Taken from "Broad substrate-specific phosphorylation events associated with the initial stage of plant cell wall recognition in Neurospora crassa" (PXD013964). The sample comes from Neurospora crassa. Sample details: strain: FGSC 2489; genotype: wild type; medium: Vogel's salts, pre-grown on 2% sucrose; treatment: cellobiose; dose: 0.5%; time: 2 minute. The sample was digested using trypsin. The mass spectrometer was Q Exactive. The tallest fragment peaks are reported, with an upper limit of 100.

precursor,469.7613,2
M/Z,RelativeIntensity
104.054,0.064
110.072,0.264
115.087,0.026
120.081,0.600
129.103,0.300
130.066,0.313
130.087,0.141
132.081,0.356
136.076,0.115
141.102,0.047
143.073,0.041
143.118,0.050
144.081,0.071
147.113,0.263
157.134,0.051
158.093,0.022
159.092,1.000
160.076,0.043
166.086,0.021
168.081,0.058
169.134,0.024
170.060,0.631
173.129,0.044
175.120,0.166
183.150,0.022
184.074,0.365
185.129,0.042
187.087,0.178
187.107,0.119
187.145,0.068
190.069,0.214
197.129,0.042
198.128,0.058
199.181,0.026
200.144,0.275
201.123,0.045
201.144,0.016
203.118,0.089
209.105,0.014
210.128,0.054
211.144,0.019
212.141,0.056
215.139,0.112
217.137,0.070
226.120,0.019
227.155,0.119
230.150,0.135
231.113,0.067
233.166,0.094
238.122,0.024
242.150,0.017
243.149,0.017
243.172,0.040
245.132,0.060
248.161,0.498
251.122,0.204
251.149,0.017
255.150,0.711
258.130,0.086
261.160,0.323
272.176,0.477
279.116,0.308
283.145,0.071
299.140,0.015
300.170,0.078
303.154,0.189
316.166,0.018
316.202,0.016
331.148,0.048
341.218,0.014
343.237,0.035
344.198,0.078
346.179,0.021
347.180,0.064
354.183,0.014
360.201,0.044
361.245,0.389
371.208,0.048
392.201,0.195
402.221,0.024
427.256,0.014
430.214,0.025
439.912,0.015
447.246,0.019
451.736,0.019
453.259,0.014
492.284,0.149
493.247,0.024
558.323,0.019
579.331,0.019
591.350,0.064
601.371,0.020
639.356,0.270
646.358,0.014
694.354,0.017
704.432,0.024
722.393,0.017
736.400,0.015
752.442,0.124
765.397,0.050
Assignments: 147.113 y1, 248.161 y2, 361.245 y3, 492.284 y4, 639.356 y5, 752.442 y6, 300.170 b2, 447.246 b3, 129.103 y1-H2O, 130.087 y1-NH3, 230.150 y2-H2O, 343.237 y3-H2O, 272.176 a2, 346.179 internal MIT, 392.201 internal LFM, 493.247 internal FMIT, 104.054 immonium M, 120.081 immonium F, 159.092 immonium W
Likeliest peptide: WLFMITK
Reliability: secure
Competing matches: none close
Molecular formula: C47H71N9O9S; Theoretical neutral mass: 937.5095 Da; Precursor mass error: -1.6 ppm; Cleavages seen: 6 of 6; Protein's organism: Neurospora crassa; Precursor neutral mass: 937.508 Da